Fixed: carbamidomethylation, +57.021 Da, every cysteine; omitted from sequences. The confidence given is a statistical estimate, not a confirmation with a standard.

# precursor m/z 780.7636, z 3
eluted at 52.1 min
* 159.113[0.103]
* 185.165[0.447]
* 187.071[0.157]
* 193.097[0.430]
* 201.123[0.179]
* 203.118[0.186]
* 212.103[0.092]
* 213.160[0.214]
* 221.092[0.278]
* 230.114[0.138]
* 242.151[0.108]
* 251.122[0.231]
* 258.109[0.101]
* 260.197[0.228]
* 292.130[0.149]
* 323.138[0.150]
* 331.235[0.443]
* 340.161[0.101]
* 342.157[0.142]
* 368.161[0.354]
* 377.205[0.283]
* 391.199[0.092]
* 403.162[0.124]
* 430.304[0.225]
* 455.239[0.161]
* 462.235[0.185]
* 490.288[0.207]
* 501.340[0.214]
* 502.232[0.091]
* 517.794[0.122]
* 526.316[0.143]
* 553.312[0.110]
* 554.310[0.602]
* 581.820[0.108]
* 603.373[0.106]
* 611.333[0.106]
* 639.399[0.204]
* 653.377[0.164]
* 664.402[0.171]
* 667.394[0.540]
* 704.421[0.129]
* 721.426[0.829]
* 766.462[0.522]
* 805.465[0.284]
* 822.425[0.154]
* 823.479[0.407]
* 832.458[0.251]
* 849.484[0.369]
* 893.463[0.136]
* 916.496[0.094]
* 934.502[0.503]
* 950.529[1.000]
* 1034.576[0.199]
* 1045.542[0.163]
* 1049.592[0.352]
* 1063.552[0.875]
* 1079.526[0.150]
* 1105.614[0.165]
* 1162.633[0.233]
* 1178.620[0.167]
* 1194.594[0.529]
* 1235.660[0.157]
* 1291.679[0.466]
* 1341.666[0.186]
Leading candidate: unassigned

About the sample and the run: Digestion was done with trypsin. Analysis was carried out on Orbitrap Fusion Lumos.